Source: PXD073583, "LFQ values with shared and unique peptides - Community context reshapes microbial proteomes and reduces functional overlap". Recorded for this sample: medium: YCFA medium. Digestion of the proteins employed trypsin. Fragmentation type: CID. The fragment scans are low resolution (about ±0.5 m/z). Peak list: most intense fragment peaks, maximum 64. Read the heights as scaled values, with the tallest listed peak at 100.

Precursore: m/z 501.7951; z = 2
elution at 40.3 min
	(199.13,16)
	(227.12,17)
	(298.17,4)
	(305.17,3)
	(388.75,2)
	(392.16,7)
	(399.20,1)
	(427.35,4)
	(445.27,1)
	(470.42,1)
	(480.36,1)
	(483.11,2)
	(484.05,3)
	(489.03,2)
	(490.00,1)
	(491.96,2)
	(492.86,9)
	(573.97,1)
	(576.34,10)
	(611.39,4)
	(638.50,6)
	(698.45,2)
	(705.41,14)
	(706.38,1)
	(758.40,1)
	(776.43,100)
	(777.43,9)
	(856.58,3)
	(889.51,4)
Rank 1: LLAEALSGTK
Certainty: 99%
Formula: C44H79N11O15; Theoretical neutral mass: 1001.5757 Da; Error: -0.1 ppm; Intensity explained: 90%; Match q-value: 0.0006; Source protein: Cobalamin synthesis protein cobW C-terminal domain-containing protein (SAMN02745229_00430, A0A1M5SXG7); Residues: 22-31; Protein's organism: Butyrivibrio fibrisolvens
Marked peaks: a2 (199.13), b2 (227.12), b3 (298.17), y3 (305.17), y8(2+) (388.75), y4 (392.16), b4 (427.35), prec-H2O(2+) (492.86), y6 (576.34), b6 (611.39), b7 (698.45), y7 (705.41), y7 13C (706.38), y8-H2O (758.40), y8 (776.43), y8 13C (777.43), b9 (856.58), y9 (889.51)